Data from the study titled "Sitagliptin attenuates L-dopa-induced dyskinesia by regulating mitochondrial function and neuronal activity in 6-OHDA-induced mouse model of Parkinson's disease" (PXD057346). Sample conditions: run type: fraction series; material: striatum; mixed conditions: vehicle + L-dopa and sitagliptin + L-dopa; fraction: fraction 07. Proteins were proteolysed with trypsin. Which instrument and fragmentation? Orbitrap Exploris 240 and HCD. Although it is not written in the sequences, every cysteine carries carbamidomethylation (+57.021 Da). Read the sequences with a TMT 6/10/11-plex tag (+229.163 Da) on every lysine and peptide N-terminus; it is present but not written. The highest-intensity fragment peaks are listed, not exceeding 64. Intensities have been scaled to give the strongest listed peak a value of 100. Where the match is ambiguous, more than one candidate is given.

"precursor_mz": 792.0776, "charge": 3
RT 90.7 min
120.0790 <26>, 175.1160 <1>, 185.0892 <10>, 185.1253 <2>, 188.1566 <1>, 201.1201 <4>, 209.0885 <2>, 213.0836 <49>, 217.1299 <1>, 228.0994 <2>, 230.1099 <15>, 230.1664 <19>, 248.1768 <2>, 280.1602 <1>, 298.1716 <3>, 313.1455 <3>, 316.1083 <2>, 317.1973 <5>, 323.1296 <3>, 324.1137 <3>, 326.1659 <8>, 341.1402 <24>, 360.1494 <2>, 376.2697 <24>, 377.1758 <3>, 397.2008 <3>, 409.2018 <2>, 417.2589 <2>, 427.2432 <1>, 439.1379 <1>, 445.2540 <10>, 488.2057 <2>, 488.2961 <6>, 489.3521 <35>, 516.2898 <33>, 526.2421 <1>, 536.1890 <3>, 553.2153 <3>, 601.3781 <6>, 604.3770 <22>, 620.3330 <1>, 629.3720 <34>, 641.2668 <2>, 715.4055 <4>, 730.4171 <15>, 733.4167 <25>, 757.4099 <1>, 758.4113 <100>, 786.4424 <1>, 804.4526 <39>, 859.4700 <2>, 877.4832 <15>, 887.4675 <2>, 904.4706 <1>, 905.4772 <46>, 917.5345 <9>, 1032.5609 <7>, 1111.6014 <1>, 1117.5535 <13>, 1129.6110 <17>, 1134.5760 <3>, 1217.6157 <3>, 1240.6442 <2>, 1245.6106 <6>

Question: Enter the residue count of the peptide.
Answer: It has 17 residues.

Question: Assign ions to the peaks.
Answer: b5 (758.4113) | internal-PD (213.0836) | b6 (905.4772) | y5 (804.4526) | y2 (489.3521) | b4 (629.3720) | b3 (516.2898) | imm F (120.0790) | y4 (733.4167) | y1 (376.2697) | internal-PDQ (341.1402) | y3 (604.3770) | cleaved tag (230.1664) | y8 (1129.6110) | a6 (877.4832) | a5 (730.4171) | b8 (1117.5535) | b2 (445.2540) | internal-PD-CO (185.0892) | y6 (917.5345) | internal-PDI (326.1659) | y7 (1032.5609) | a4 (601.3781) | a3 (488.2961) | b9 (1245.6106) | b1 (317.1973) | y4-H2O (715.4055) | internal-PDQPD (553.2153) | internal-PDIA (397.2008) | a9 (1217.6157) | internal-FPD (360.1494) | internal-PDIAED (641.2668) | internal-FPDQ (488.2057) | b6-H2O (887.4675) | internal-AED (316.1083) | a2 (417.2589) | internal-AL (185.1253) | y9-NH3 (1240.6442) | y8-H2O (1111.6014) | internal-PDIAE (526.2421) | b2-H2O (427.2432) | y5-H2O (786.4424) | y9-H2O++ (620.3330)

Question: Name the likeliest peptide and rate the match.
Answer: SQALEFPDQPDIAEDLK, probability 99%

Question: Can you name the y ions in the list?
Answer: y1, y2, y3, y4, y5, y6, y7 and y8.

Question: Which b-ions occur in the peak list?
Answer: b1, b2, b3, b4, b5, b6, b8 and b9.

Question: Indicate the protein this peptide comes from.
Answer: Calcium/calmodulin-dependent protein kinase kinase 2 (Camkk2, Q8C078), residues 404 to 420.

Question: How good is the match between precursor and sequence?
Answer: A theoretical m/z of 792.0896 puts the error at -15.1 ppm.